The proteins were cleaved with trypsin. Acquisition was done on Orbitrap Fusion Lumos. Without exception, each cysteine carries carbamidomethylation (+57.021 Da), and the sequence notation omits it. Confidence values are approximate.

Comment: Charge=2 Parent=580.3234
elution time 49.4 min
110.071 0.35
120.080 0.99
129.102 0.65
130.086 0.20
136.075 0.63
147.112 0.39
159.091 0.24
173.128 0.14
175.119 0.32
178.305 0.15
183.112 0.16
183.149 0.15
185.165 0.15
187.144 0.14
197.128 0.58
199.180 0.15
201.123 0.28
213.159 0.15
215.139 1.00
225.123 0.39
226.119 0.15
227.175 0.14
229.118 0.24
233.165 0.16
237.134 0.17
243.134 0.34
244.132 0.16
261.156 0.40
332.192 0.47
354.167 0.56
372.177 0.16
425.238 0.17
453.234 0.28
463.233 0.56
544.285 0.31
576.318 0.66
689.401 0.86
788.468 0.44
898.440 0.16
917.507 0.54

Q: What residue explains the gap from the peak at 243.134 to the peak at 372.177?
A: Between the peaks lies a gap of 129.043, matching glutamate (E), for which the residue mass is 129.043.

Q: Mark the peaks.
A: [(147.112, "y(1)"), (261.156, "y(2)"), (332.192, "y(3)"), (463.233, "y(4)"), (576.318, "y(5)"), (689.401, "y(6)"), (788.468, "y(7)"), (917.507, "y(8)"), (243.134, "b(2)"), (372.177, "b(3)"), (129.102, "y(1)-H2O"), (130.086, "y(1)-NH3"), (244.132, "y(2)-NH3"), (225.123, "b(2)-H2O"), (354.167, "b(3)-H2O"), (453.234, "b(4)-H2O"), (215.139, "a(2)"), (185.165, "internal VL-CO"), (199.180, "internal LL-CO"), (201.123, "internal EV-CO"), (213.159, "internal VL"), (227.175, "internal LL"), (229.118, "internal EV")]

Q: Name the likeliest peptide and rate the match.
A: ELEVLLMANK
Est. probability: 99%